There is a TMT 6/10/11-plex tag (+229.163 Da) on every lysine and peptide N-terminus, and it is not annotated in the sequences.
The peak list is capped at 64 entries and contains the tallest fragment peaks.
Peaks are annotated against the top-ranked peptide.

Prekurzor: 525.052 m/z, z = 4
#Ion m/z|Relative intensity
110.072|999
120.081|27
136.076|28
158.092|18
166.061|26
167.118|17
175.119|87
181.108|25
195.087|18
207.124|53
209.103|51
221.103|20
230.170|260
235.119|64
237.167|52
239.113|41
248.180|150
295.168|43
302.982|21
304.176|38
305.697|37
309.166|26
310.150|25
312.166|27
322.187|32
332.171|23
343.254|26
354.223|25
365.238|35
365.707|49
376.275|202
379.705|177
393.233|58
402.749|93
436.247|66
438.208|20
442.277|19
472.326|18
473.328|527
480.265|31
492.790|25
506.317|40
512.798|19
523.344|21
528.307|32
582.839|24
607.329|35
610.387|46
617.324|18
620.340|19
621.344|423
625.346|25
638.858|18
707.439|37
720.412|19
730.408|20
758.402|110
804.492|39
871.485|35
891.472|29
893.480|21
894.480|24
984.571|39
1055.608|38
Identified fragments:
mz,ion
376.28,y(1)+
473.33,y(2)+
237.17,y(2)++
610.39,y(3)+
305.70,y(3)++
707.44,y(4)+
354.22,y(4)++
804.49,y(5)+
402.75,y(5)++
393.23,b(1)+
506.32,b(2)+
621.34,b(3)+
758.40,b(4)+
379.71,b(4)++
871.49,b(5)+
436.25,b(5)++
984.57,b(6)+
492.79,b(6)++
1055.61,b(7)+
528.31,b(7)++
512.80,y(7)-H2O++
365.24,a(1)+
730.41,a(4)+
181.11,int AH-CO
207.12,int PH-CO
209.10,int AH
221.10,int HT-H2O
235.12,int PH
239.11,int HT
310.15,int AHT
322.19,int LAH
332.17,int PPH
110.07,immonium H
136.08,immonium Y
230.17,cleaved tag
Best hit: YLDHLLAHTPPHPK
How sure: secure
Elemental formula: C93[13C]8H155N23[15N]2O23
Theoretical neutral mass: 2096.1937 Da
Share of listed intensity explained: 81%
Protein match: Phosphorylase b kinase regulatory subunit (PHKA1, A0A3Q2IC82)
Protein positions: 663-676
Taxon: Equus caballus
Observed mass: 2096.179 Da
Order not fixed by the main ion series: H8-T9

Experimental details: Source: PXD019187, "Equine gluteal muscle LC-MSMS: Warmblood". The sample originates from Equus caballus. Experimental condition: strain: Warmblood; material: gluteus medius muscle; mixed groups: myofibrillar myopathy and control horses in one TMT10 set; extract: RIPA buffer protein extract, tryptic peptides. Proteins were proteolysed with trypsin. Spectra were acquired on Q Exactive HF.